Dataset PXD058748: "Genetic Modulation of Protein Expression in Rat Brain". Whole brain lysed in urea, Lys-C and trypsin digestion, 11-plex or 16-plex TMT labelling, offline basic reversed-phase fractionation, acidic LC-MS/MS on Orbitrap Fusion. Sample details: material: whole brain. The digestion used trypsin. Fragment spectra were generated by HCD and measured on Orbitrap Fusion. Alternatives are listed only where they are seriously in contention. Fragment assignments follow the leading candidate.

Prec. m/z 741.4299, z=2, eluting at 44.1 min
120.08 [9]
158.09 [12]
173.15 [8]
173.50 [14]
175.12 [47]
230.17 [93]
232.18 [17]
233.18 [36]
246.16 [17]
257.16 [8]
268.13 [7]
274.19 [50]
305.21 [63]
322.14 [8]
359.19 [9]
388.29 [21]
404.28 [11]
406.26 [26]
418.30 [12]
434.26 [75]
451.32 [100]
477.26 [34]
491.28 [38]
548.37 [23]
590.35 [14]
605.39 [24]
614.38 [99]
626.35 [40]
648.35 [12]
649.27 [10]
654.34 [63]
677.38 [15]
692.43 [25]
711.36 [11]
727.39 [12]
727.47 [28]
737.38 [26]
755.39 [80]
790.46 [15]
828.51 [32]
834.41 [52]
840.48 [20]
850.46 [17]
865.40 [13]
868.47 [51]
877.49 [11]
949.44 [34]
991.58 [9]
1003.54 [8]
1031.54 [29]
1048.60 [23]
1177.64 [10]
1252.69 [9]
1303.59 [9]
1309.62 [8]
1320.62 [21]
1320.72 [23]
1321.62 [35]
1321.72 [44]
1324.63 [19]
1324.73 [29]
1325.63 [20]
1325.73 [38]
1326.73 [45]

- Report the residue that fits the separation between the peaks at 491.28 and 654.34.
  Here the gap is 163.06, a match for tyrosine (Y) with its residue mass of 163.06.

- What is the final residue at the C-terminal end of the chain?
  Lysine, K.

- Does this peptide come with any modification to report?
  Reportable modification: yes; a TMTpro tag on the N-terminus and a TMTpro tag on K7.

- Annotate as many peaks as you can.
  451.32 y1+ +K(tmtpro); 614.38 y2+ +Y; 727.47 y3+ +I; 828.51 y4+ +T; 991.58 y5+ +Y; 1048.60 y6+ +G; 434.26 b1+ +(tmtpro)-E; 491.28 b2+ +G; 654.34 b3+ +Y; 755.39 b4+ +T; 868.47 b5+ +I; 1031.54 b6+ +Y; 737.38 b4-H2O+; 850.46 b5-H2O+; 406.26 a1+; 626.35 a3+; 727.39 a4+; 840.48 a5+; 1003.54 a6+; 322.14 int GYT; 305.21 cleaved tag

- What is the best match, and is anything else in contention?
  (tmtpro)-EGYTIYK(tmtpro)
Confidence: 0.99
Probable second peptide in the scan: (tmtpro)-GDISLSGPK(tmtpro)/2 at m/z 741.44, with 477.26 b2+; 548.37 y2+; 590.35 b3+; 605.39 y3+; 677.38 b4+; 692.43 y4+; 790.46 b5+; 877.49 b6+